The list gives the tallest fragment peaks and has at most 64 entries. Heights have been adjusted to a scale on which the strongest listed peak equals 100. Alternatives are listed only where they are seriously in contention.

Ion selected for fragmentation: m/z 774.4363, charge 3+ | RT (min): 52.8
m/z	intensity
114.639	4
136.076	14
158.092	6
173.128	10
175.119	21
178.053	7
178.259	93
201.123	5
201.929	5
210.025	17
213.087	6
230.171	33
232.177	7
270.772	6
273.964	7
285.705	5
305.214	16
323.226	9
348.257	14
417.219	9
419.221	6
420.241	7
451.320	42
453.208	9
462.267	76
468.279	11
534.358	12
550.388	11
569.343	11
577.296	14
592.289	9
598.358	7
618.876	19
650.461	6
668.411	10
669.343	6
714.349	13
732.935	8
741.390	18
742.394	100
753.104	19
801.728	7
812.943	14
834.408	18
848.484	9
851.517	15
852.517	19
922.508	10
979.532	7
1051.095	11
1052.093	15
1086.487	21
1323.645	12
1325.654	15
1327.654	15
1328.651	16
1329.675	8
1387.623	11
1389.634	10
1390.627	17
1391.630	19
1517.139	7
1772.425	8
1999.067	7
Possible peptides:
1. [+304.2071]-DGDK[+304.2071]LVVEC[+57.0215]VM[+15.9949]K[+304.2071] 90%
Modifications: a TMTpro tag on the N-terminus, a TMTpro tag on K4, carbamidomethylation on C9, oxidation on M11 and a TMTpro tag on K12 | Molecular formula: C82[13C]21H176N18[15N]6O30S2 | Monoisotopic mass: 2320.2952 Da | Precursor error: -3.5 ppm | Share of listed intensity explained: 17% | Source protein: Fatty acid-binding protein, adipocyte (Fabp4, P04117)
Labelled peaks: {"tag ion": 305.214, "b1": 420.241, "y1": 451.320, "y2-CH4SO": 534.358, "b5²⁺": 569.343, "b3": 592.289, "y2": 598.358, "b6²⁺": 618.876, "b7²⁺": 668.411, "b8²⁺": 732.935, "precursor-CH4SO³⁺": 753.104, "b9²⁺": 812.943}

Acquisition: Organism: Mus musculus. Conditions of this sample: material: heart. Cleavage enzyme: trypsin. MS/MS on Orbitrap Fusion Lumos, fragmentation by HCD.